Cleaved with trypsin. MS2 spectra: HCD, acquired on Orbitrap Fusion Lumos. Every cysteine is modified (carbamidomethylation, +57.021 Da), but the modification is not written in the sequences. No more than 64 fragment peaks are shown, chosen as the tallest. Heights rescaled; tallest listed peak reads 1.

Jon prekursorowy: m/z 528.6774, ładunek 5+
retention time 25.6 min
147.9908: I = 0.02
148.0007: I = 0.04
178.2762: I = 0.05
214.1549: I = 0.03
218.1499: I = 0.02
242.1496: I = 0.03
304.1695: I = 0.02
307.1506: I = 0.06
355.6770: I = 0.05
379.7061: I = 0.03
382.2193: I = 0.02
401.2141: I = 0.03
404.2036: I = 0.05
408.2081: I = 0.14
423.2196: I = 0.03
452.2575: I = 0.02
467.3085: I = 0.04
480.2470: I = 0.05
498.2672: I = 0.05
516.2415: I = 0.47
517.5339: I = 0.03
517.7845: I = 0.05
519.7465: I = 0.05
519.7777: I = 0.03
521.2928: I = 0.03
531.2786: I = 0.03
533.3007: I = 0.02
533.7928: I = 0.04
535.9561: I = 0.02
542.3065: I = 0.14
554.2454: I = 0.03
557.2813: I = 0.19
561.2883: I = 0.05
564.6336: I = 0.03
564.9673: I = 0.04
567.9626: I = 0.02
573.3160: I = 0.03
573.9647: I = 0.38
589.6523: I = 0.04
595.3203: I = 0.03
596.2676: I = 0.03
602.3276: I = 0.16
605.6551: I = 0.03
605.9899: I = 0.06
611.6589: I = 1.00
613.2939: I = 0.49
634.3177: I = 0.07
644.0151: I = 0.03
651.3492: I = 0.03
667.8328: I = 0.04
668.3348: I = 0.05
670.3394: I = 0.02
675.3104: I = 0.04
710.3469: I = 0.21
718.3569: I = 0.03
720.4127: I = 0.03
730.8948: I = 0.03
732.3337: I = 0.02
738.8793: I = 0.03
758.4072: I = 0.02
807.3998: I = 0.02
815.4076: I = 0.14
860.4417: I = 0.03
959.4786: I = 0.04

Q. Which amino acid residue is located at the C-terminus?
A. Residue: aspartate (D).

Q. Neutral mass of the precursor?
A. Taking the proton mass 1.00728 off the m/z and then multiplying by 5 gives 2638.351 Da.

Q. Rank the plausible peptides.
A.
#1 DHLRVHSGGPGPGAPRQLPPPPERD | very strong, 99%

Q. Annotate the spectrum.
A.
  611.6589 b18^3
  613.2939 y5
  516.2415 y4
  573.9647 b17^3
  710.3469 y6
  557.2813 b11^2
  634.3177 b13^2
  307.1506 y5^2
  404.2036 y7^2
  480.2470 b9^2
  355.6770 y6^2
  959.4786 b9
  214.1549 int QL-CO
  531.2786 b16^3
  423.2196 b7^2
  860.4417 b17^2
  379.7061 b6^2
  651.3492 y11^2
  644.0151 b19^3
  242.1496 int QL
  718.3569 b15^2
  596.2676 y5-NH3
  382.2193 int PRQ
  807.3998 y7
  758.4072 b6

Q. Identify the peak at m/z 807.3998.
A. The signal at m/z 807.3998 is annotated y7: the last 7 residues (PPPPERD), charge 1+.

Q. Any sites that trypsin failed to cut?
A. 3; cleavage was missed after R4, R16 and R24.